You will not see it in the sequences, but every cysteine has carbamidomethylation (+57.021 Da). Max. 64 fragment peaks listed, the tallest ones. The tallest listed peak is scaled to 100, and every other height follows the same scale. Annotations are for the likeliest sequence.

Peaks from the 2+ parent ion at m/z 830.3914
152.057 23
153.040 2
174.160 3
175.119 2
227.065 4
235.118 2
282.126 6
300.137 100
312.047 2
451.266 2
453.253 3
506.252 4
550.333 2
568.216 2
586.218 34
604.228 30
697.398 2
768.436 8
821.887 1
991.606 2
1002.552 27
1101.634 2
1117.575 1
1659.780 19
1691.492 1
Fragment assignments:
* 175.12 = y1 +R
* 451.27 = y3 +YI
* 550.33 = y4 +V
* 697.40 = y5 +F
* 768.44 = y6 +A
* 453.25 = y7(2+) +H
* 1002.55 = y8 +P
* 1117.58 = y9 +D
* 1659.78 = precursor
Hits:
  [-17.0265]-QSSEQDPHAFVYIR - secure
Formula: C74H106N20O24 | Calculated monoisotopic mass: 1658.7689 Da | Mass error: -0.4 ppm | Explained intensity: 23% | Bond coverage: 8 of 13 | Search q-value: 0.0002 | Source protein: Vitellogenin-6 (vit-6, P18948) | Observed mass: 1658.768 Da

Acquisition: Origin (species): Caenorhabditis elegans. Sample conditions: material: whole worm lysate, RNA bait pulldown; time: gravid adult; medium: NGM plates with E. coli HB101. The proteins underwent trypsin digestion. Spectrometer: Q Exactive. Charge deconvolution was applied to those fragments whose charge was readable.